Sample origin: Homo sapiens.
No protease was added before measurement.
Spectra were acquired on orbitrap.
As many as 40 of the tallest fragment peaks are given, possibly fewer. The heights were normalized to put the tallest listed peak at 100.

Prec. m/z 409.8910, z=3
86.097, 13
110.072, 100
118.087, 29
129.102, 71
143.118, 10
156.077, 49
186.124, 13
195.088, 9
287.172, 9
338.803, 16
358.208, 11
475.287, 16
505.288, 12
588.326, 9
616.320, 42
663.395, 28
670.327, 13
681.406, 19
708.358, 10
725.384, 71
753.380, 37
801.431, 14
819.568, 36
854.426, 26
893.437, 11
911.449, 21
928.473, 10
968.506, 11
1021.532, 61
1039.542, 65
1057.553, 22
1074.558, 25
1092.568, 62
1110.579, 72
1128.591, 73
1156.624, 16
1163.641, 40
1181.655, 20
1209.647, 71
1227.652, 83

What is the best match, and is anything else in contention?
APRYQHTGKAV
Conf.: firm, 99%

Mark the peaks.
110.072  immonium H
118.087  y1
186.124  int. GK
287.172  int. TGK
358.208  int. TGKA
475.287  y5
588.326  a5
616.320  b5
725.384  a6
753.380  b6
854.426  b7
893.437  b8-H2O
911.449  b8
1021.532  b9-H2O
1039.542  b9
1092.568  b10-H2O
1110.579  b10
1156.624  y10
1227.652  parent

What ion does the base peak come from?
Identity of m/z 110.072: immonium H - the immonium ion of histidine.